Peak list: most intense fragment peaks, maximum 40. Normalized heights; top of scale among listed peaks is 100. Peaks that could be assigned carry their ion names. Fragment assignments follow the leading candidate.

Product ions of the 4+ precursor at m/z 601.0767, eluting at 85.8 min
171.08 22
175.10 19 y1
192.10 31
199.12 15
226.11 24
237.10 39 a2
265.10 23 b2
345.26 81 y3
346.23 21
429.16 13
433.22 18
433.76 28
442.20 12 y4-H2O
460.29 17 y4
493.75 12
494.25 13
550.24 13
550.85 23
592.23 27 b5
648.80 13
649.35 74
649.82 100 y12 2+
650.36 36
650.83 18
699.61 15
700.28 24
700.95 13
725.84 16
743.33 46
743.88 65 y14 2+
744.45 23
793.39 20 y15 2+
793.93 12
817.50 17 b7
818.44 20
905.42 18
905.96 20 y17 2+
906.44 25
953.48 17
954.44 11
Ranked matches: {"YTQKAPQVSTPTLVEAARN(deam)LGR": 0.95}
Chemical formula: C104H173N31O34 | Precursor mass error: +0.7 ppm | Matched intensity: 42% | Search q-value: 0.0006 | Species: Mus musculus | Observed mass: 2400.278 Da

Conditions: Sampled organism(s): Mus musculus. Proteins were cut into peptides with trypsin. Fragment tolerance: 0.5 m/z.